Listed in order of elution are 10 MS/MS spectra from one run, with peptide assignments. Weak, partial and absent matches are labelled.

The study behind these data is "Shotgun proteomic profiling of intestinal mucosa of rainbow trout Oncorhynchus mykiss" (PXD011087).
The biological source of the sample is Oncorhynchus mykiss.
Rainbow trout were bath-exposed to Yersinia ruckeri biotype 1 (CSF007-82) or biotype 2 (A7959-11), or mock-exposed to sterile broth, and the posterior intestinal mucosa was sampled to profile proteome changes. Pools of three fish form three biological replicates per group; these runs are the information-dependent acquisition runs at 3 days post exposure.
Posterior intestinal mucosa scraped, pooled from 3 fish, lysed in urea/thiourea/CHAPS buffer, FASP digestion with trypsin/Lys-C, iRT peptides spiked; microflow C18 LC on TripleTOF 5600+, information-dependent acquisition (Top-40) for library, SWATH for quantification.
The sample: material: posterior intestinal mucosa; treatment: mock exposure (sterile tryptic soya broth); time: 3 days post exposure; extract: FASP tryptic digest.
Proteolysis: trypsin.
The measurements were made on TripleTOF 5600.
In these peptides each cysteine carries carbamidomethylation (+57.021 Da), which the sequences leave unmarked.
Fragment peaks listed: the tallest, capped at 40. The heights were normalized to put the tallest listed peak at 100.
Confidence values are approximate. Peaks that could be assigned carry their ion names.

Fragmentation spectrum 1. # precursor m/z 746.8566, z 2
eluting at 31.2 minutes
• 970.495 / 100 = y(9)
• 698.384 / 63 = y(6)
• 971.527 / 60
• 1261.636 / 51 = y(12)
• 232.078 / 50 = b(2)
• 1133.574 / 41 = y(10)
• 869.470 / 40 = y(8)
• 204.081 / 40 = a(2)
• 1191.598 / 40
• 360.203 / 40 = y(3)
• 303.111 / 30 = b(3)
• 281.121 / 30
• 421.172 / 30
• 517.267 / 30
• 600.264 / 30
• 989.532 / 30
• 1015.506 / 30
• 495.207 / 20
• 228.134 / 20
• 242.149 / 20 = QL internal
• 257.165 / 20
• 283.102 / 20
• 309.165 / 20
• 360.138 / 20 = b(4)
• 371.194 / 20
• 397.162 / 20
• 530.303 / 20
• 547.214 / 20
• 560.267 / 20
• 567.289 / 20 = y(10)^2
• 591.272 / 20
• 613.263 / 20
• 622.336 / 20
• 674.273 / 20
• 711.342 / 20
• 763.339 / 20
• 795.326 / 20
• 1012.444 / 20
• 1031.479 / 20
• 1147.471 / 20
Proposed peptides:
- CAAGYTGNPQLGQR - fairly high

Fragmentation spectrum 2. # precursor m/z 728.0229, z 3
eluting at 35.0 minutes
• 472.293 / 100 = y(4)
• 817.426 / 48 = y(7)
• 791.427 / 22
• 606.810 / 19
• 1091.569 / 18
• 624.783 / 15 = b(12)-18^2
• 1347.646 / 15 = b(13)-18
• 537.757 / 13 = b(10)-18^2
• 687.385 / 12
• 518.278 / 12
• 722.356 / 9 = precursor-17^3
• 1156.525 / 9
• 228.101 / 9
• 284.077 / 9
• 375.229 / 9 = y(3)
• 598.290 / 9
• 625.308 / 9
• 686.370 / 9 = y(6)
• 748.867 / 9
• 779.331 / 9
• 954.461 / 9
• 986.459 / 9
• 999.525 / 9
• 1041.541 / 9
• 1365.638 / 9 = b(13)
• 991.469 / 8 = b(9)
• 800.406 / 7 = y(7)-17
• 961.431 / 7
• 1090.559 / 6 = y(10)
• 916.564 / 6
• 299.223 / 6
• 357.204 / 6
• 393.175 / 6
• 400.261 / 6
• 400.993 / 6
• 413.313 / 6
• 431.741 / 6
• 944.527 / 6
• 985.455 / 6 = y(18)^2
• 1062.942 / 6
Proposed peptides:
- LVSSHSNHETSSVMVDPVTR - fairly high

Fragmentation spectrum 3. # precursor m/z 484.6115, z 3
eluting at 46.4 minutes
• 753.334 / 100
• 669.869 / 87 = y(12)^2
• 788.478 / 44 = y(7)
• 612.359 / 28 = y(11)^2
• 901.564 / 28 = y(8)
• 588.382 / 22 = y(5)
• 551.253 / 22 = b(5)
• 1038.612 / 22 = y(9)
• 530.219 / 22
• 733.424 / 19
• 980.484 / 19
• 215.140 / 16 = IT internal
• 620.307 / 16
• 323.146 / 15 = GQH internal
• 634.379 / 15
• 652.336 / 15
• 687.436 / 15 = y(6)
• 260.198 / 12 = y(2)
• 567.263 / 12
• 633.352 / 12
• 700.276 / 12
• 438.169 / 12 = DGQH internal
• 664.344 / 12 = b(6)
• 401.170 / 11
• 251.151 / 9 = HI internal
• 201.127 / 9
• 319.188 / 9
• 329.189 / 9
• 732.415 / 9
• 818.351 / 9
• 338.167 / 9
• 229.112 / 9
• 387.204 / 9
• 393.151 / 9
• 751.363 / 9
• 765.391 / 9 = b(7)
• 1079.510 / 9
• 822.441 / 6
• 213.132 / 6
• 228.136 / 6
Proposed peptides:
- LDGQHITVTQVLK - high

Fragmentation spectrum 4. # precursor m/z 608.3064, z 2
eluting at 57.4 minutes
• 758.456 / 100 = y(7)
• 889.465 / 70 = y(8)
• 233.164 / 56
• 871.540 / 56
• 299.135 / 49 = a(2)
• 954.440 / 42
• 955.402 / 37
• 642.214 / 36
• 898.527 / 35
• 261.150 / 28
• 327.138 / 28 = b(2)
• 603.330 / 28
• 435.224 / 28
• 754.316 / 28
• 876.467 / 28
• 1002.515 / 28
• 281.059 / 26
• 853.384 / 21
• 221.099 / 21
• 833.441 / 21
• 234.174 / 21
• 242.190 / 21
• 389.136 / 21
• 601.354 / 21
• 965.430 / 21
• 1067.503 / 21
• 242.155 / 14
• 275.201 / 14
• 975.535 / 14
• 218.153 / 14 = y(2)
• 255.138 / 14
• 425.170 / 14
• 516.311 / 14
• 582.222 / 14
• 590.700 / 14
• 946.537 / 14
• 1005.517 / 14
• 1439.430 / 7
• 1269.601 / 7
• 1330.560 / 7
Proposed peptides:
- YYMLDIQAAK - medium

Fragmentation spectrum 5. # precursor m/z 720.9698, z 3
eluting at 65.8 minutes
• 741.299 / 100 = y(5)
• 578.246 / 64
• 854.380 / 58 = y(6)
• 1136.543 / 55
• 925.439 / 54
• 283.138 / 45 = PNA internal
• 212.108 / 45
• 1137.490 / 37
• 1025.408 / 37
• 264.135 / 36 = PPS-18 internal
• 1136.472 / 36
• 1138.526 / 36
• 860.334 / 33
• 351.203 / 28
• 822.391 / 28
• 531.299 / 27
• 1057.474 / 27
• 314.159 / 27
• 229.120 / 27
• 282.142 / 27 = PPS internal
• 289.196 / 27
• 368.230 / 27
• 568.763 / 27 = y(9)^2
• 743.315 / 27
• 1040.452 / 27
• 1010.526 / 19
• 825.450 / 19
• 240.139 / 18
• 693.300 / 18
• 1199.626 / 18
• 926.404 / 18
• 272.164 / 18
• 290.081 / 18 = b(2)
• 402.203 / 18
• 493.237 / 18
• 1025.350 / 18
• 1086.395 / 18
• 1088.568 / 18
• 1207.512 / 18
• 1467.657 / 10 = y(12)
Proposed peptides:
- ECFCPPSFPNALYCENR - fairly high

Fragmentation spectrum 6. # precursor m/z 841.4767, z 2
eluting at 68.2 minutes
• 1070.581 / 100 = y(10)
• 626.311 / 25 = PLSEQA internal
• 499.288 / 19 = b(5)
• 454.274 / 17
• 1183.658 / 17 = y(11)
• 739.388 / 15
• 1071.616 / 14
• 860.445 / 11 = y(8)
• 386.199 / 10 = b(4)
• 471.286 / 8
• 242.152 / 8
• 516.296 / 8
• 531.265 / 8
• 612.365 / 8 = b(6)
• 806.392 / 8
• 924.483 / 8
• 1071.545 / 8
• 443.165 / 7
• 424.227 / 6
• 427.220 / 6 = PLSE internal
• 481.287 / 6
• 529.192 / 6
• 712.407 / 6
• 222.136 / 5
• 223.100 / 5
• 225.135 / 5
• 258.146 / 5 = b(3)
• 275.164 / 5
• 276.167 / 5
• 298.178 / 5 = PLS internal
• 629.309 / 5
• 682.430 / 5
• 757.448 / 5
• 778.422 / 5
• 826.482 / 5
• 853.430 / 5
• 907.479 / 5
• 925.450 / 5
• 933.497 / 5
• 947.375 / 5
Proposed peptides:
- SGLQLLPLSEQAINAK - fairly high

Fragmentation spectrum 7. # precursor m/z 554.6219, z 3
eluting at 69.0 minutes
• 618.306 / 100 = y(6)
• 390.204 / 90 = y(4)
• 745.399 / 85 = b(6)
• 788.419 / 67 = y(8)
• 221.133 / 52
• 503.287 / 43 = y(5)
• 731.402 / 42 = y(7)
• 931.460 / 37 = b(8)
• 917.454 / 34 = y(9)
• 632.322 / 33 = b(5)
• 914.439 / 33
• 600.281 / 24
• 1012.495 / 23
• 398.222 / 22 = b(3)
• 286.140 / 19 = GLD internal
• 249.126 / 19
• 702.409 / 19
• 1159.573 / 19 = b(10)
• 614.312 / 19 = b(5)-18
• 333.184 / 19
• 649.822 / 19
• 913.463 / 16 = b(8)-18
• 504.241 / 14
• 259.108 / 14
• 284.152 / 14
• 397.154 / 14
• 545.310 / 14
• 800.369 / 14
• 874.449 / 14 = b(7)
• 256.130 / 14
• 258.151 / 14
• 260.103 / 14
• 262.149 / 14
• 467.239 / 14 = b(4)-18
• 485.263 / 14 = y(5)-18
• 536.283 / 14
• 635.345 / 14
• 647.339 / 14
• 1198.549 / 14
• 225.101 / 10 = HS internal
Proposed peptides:
- FLHSFIEGLDIGADK - high

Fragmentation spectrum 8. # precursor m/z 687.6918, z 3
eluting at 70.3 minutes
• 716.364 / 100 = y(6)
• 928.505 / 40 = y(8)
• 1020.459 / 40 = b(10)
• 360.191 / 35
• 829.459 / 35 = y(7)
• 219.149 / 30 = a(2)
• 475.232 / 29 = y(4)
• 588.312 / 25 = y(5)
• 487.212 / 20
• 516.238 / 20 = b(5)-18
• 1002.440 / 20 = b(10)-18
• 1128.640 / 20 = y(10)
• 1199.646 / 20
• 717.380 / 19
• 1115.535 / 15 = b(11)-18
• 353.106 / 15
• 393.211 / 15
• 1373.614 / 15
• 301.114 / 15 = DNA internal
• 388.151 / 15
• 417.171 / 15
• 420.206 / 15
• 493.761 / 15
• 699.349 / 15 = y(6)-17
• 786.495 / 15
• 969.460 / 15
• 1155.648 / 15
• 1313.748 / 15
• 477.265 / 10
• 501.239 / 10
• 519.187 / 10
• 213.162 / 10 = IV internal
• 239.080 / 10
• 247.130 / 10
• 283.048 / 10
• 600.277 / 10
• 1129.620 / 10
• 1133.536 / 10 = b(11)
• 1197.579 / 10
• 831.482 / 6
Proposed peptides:
- VFDATVDNASIVLQIDNAR - fairly high

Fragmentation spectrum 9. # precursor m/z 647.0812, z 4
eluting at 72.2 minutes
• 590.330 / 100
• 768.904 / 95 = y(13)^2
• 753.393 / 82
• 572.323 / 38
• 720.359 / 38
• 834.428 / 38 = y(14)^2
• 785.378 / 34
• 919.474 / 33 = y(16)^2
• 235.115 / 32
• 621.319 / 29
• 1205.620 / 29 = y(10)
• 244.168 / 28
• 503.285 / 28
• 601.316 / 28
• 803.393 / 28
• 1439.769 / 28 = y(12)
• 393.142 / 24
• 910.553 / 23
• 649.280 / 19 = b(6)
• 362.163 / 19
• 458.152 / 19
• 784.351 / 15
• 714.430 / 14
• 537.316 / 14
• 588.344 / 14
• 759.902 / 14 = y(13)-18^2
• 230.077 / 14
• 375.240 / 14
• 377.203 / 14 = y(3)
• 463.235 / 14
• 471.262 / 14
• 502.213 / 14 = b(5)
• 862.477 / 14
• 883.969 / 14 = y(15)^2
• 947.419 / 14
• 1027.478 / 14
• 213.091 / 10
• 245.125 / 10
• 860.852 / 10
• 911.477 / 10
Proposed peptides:
- ESGLDFVAVMPPHIDDKFPLTEK - fairly high

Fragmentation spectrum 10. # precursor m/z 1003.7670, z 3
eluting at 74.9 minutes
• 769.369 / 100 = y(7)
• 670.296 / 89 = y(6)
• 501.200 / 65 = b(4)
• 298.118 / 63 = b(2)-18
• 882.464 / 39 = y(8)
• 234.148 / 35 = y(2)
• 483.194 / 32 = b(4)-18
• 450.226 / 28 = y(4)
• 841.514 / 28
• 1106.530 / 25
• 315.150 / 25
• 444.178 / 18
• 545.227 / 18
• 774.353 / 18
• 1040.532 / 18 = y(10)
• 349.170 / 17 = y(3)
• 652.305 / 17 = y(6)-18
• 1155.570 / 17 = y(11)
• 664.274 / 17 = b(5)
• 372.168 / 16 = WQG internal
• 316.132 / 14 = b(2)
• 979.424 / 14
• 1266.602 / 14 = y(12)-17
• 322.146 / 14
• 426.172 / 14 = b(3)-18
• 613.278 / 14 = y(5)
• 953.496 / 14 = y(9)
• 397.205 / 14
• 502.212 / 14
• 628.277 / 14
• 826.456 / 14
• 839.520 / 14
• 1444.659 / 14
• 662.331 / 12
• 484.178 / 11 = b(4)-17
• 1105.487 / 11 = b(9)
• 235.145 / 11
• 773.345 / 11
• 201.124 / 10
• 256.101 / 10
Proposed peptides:
- [Acetyl]-SWQGYVDNLMADGSCQDSAIVGYTDSK - high